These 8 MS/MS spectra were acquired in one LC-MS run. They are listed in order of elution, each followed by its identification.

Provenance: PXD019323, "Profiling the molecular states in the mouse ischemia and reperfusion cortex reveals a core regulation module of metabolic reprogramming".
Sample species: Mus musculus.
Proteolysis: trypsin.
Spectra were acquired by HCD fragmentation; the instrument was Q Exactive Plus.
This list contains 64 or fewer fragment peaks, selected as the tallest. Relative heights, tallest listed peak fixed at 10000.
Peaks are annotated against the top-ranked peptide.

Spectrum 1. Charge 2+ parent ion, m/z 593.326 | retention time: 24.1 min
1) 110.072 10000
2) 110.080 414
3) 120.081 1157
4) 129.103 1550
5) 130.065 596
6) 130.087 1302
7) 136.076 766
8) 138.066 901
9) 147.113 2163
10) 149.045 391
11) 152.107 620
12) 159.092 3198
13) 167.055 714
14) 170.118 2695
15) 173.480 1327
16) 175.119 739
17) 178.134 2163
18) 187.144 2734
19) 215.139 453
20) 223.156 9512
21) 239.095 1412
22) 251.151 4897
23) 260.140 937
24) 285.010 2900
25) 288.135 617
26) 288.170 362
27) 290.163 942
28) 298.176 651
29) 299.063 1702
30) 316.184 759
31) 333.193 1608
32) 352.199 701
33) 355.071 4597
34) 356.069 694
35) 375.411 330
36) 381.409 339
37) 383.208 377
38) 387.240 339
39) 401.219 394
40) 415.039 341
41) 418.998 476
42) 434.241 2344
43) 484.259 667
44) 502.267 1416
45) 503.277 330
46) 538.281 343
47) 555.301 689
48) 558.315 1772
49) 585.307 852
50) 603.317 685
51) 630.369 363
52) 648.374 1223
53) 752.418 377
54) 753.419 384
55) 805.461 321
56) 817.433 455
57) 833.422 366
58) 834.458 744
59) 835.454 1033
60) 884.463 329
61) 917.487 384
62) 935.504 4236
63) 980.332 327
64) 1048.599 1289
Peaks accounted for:
147.11	y1 +K
333.19	y2 +W
434.24	y3 +T
648.37	y4 +K(hib)
834.46	y5 +W
935.50	y6 +T
1048.60	y7 +I
251.15	b2 +HI
352.20	b3 +T
538.28	b4 +W
752.42	b5 +K(hib)
129.10	y1-H2O
130.09	y1-NH3
630.37	y4-H2O
817.43	y5-NH3
917.49	y6-H2O
835.45	b6-H2O
223.16	a2
187.14	internal IT-CO
215.14	internal IT
260.14	internal TW-CO
288.14	internal TW
401.22	internal WK(hib)
484.26	internal TWK(hib)-H2O
502.27	internal TWK(hib)
603.32	internal TWK(hib)T
110.07	H immonium
159.09	W immonium
Candidate: HITWK(hib)TWK
Probability correct: 90%
Neutral mass: 1184.637 Da

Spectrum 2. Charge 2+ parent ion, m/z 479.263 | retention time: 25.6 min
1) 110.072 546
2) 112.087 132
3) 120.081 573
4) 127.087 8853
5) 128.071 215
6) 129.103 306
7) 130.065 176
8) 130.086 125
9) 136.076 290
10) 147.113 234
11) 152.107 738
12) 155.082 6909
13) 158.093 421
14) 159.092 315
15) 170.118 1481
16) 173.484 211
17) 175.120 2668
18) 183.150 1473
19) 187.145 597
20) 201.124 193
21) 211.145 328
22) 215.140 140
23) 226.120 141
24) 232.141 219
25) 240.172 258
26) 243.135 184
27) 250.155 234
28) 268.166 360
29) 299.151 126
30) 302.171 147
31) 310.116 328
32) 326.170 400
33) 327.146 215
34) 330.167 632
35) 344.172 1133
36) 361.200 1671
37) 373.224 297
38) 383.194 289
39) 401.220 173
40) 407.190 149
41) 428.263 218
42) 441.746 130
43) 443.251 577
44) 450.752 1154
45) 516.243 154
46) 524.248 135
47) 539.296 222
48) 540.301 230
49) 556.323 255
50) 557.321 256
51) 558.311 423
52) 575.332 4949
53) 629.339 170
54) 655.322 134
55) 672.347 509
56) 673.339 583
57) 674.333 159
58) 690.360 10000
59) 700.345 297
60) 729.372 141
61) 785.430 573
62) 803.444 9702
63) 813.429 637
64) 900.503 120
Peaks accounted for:
175.12	y1 +R
361.20	y2 +W
575.33	y3 +K(hib)
690.36	y4 +D
803.44	y5 +L
900.50	y6 +P
450.75	y6(2+)
155.08	b2 +GP
268.17	b3 +L
383.19	b4 +D
158.09	y1-NH3
344.17	y2-NH3
557.32	y3-H2O
558.31	y3-NH3
672.35	y4-H2O
673.34	y4-NH3
785.43	y5-H2O
441.75	y6-H2O(2+)
250.16	b3-H2O
127.09	a2
240.17	a3
183.15	internal PL-CO
211.15	internal PL
302.17	internal DK(hib)-CO
326.17	internal PLD
330.17	internal DK(hib)
373.22	internal K(hib)W-CO
401.22	internal K(hib)W
443.25	internal LDK(hib)
540.30	internal PLDK(hib)
112.09	R-NH3 immonium
159.09	W immonium
Candidate: GPLDK(hib)WR
Probability correct: 90%
Neutral mass: 956.511 Da

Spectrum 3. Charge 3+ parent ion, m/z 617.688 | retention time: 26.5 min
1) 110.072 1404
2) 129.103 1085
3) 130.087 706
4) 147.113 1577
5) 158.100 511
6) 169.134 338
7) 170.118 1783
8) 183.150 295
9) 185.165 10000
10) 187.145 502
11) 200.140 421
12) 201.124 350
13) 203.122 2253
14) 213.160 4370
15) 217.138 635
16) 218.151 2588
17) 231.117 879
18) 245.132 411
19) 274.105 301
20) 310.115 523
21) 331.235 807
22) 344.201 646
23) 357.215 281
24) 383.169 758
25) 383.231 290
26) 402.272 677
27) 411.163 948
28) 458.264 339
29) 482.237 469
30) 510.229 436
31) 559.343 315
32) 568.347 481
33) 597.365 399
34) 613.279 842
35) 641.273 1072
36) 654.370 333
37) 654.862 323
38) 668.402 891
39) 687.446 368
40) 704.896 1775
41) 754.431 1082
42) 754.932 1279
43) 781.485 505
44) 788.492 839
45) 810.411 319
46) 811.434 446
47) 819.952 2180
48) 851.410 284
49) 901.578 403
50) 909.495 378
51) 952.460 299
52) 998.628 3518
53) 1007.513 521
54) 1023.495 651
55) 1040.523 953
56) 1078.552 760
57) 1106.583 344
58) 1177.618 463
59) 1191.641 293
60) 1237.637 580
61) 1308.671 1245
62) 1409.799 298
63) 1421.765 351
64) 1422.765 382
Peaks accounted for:
147.11	y1 +K
218.15	y2 +A
331.24	y3 +I
402.27	y4 +A
687.45	y6 +AK(hib)
788.49	y7 +T
901.58	y8 +I
998.63	y9 +P
568.35	y10(2+) +H
654.37	y12(2+) +GD
704.90	y13(2+) +T
754.43	y14(2+) +V
819.95	y15(2+) +M
213.16	b2 +VI
344.20	b3 +M
129.10	y1-H2O
130.09	y1-NH3
200.14	y2-H2O
201.12	y2-NH3
559.34	y10-H2O(2+)
811.43	y15-NH3(2+)
185.17	a2
203.12	internal MV-CO
217.14	internal IM-CO
231.12	internal MV
245.13	internal IM
274.11	internal TGD
310.12	internal GDH
357.22	internal AK(hib)A
383.23	internal PITA
411.16	internal TGDH
458.26	internal TAK(hib)A
597.37	internal PITAK(hib)
668.40	internal PITAK(hib)A
110.07	H immonium
754.93	y14(2+) iso1
Candidate: VIMVTGDHPITAK(hib)AIAK
Probability correct: 85%
Neutral mass: 1850.042 Da

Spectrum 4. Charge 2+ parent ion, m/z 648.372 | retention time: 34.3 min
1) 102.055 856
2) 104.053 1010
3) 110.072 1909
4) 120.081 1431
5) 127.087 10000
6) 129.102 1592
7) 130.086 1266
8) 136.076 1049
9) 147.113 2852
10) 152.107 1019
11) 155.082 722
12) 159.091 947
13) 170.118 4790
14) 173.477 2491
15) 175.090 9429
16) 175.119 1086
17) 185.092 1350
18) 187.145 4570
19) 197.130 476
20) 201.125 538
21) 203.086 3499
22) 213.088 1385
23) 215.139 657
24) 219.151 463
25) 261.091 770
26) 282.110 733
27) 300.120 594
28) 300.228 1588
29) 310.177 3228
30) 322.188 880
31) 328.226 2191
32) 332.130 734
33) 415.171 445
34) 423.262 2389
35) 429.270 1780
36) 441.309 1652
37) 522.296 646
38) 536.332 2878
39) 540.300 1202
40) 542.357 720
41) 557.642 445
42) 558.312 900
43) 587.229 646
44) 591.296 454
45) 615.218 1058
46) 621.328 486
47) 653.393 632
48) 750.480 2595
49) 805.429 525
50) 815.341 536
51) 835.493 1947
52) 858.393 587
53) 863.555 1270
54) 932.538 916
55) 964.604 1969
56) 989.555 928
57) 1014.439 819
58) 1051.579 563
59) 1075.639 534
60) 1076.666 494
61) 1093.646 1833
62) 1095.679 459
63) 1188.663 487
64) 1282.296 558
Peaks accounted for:
147.11	y1 +K
310.18	y2 +Y
423.26	y3 +L
750.48	y5 +K(hib)I
863.56	y6 +L
964.60	y7 +T
1093.65	y8 +E
203.09	b2 +AM
332.13	b3 +E
129.10	y1-H2O
130.09	y1-NH3
1075.64	y8-H2O
415.17	b4-H2O
175.09	a2
429.27	internal TLK(hib)
441.31	internal LK(hib)I
542.36	internal TLK(hib)I
558.31	internal ETLK(hib)
102.06	E immonium
104.05	M immonium
136.08	Y immonium
Candidate: AMETLK(hib)ILYK
Probability correct: 90%
Neutral mass: 1294.729 Da

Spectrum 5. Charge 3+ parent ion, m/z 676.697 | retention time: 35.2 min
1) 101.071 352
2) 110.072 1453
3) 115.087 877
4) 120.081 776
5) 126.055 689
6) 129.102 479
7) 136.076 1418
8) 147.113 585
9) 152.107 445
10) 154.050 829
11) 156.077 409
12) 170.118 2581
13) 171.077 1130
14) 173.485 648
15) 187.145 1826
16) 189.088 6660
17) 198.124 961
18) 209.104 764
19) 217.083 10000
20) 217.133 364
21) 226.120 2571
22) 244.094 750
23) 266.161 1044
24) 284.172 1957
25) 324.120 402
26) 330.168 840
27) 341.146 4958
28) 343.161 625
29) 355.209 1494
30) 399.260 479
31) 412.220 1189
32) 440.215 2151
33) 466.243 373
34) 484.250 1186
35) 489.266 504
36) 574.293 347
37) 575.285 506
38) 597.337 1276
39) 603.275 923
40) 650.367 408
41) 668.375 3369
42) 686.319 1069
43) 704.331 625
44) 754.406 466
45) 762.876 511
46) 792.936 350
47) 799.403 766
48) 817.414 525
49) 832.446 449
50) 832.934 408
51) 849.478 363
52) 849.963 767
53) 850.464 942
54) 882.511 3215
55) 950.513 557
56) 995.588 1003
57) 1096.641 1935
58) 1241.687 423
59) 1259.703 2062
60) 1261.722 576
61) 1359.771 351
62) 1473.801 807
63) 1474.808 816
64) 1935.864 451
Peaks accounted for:
147.11	y1 +K
284.17	y2 +H
355.21	y3 +A
484.25	y4 +E
597.34	y5 +L
668.38	y6 +A
882.51	y7 +K(hib)
995.59	y8 +I
1096.64	y9 +T
1259.70	y10 +Y
1473.80	y12 +DV
849.96	y14(2+) +PQ
217.08	b2 +SE
330.17	b3 +L
129.10	y1-H2O
266.16	y2-H2O
466.24	y4-H2O
650.37	y6-H2O
1241.69	y10-H2O
189.09	a2
198.12	internal PQ-CO
209.10	internal AH
226.12	internal PQ
244.09	internal QD
341.15	internal PQD
343.16	internal QDV
399.26	internal IK(hib)A
440.22	internal PQDV
603.28	internal PQDVY
704.33	internal PQDVYT
101.07	Q immonium
110.07	H immonium
136.08	Y immonium
850.46	y14(2+) iso1
1474.81	y12 iso1
Candidate: SELPQDVYTIK(hib)ALEAHK
Probability correct: 90%
Neutral mass: 2027.069 Da

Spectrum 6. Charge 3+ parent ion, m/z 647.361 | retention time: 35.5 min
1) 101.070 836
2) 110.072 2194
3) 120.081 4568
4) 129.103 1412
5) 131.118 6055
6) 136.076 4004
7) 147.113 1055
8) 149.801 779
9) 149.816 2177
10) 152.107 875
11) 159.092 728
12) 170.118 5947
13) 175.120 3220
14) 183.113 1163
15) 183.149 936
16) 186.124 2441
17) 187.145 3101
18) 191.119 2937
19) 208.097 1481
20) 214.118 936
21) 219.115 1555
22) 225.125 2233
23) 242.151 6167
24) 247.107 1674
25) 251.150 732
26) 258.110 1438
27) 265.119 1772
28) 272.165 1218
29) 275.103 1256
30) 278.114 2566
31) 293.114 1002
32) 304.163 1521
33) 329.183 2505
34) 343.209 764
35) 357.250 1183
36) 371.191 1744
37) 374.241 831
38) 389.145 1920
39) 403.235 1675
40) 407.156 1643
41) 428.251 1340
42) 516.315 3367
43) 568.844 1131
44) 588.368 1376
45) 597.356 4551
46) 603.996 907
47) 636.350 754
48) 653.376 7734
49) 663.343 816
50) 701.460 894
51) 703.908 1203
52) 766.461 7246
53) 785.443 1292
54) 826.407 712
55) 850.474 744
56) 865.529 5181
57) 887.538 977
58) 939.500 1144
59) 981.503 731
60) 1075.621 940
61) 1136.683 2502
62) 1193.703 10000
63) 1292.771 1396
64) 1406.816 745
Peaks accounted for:
175.12	y1 +R
304.16	y2 +E
403.24	y3 +V
516.32	y4 +L
653.38	y5 +H
766.46	y6 +I
865.53	y7 +V
1136.68	y9 +GK(hib)
568.84	y9(2+)
1193.70	y10 +G
597.36	y10(2+)
1292.77	y11 +V
1406.82	y12 +N
703.91	y12(2+)
785.44	y13(2+) +Y
242.15	b2 +LQ
371.19	b3 +E
636.35	y5-NH3
225.13	b2-NH3
186.12	internal NV-CO
214.12	internal NV
251.15	internal IH
258.11	internal QE
265.12	internal EY-CO
275.10	internal EY-H2O
278.11	internal YN
293.11	internal EY
329.18	internal GGK(hib)
389.15	internal EYN-H2O
407.16	internal EYN
428.25	internal VGGK(hib)
101.07	Q immonium
110.07	H immonium
136.08	Y immonium
Candidate: LQEYNVGGK(hib)VIHLVER
Probability correct: 90%
Neutral mass: 1939.061 Da

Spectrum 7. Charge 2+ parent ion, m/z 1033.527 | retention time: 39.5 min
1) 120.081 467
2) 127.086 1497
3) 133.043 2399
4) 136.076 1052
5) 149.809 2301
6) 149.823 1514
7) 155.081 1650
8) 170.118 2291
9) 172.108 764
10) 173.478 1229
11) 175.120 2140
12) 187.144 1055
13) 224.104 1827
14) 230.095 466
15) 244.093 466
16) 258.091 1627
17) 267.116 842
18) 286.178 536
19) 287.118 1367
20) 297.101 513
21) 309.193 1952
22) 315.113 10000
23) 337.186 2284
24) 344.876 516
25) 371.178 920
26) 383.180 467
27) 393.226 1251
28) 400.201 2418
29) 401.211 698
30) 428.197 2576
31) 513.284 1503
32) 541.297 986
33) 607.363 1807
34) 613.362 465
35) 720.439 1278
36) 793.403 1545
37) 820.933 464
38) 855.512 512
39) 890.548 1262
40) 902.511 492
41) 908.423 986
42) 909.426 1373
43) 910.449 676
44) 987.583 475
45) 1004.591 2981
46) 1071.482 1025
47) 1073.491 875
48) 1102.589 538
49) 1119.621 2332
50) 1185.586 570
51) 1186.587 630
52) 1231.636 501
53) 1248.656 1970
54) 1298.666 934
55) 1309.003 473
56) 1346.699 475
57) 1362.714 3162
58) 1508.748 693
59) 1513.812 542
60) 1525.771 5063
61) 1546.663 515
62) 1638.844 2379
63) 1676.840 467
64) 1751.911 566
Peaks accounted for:
175.12	y1 +R
393.23	y3 +AF
607.36	y4 +K(hib)
720.44	y5 +I
890.55	y7 +GI
1004.59	y8 +N
1119.62	y9 +D
1248.66	y10 +E
1362.71	y11 +N
1525.77	y12 +Y
1638.84	y13 +I
1751.91	y14 +I
155.08	b2 +GP
315.11	b3 +C(cam)
428.20	b4 +I
1102.59	y9-NH3
1231.64	y10-NH3
1508.75	y12-NH3
297.10	b3-H2O
127.09	a2
287.12	a3
400.20	a4
230.10	internal PC(cam)-CO
244.09	internal NE
258.09	internal PC(cam)
286.18	internal K(hib)A
371.18	internal PC(cam)I
120.08	F immonium
133.04	C(cam) immonium
136.08	Y immonium
Candidate: GPC(cam)IIYNEDNGIIK(hib)AFR
Probability correct: 90%
Neutral mass: 2065.039 Da

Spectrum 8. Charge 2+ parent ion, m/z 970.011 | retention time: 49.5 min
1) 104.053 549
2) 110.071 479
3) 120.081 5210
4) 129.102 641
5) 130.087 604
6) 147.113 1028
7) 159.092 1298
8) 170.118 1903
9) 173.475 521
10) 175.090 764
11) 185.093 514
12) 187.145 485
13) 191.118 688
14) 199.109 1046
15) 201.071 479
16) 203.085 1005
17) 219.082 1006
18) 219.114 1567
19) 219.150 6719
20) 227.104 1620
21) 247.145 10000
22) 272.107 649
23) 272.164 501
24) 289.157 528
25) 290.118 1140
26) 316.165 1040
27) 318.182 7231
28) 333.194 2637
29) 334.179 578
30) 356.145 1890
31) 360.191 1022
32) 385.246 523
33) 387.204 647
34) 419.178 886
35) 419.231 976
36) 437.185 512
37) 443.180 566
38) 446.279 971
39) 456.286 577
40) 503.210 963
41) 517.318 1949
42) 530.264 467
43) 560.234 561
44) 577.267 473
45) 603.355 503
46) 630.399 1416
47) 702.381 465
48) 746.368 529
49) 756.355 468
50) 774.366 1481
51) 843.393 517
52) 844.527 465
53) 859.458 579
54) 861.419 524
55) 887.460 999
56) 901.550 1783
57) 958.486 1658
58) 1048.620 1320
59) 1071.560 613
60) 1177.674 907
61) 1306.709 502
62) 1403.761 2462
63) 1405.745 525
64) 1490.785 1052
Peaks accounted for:
147.11	y1 +K
333.19	y2 +W
446.28	y3 +L
517.32	y4 +A
630.40	y5 +L
844.53	y6 +K(hib)
901.55	y7 +G
1048.62	y8 +F
1177.67	y9 +E
1306.71	y10 +E
1403.76	y11 +P
702.38	y11(2+)
1490.79	y12 +S
247.15	b2 +VF
318.18	b3 +A
129.10	y1-H2O
130.09	y1-NH3
316.17	y2-NH3
219.15	a2
175.09	internal AM-CO
185.09	internal SP
191.12	internal FA-CO
199.11	internal PE-CO
201.07	internal MS-H2O
203.09	internal AM
219.08	internal MS
219.11	internal FA
227.10	internal PE
272.11	internal AMS-H2O
272.16	internal GK(hib)
290.12	internal AMS
356.15	internal PEE
385.25	internal GK(hib)L
419.23	internal FGK(hib)
437.19	internal FAMS
443.18	internal SPEE
456.29	internal GK(hib)LA
560.23	internal PEEFG
774.37	internal PEEFGK(hib)
104.05	M immonium
120.08	F immonium
159.09	W immonium
Candidate: VFAMSPEEFGK(hib)LALWK
Probability correct: 90%
Neutral mass: 1938.007 Da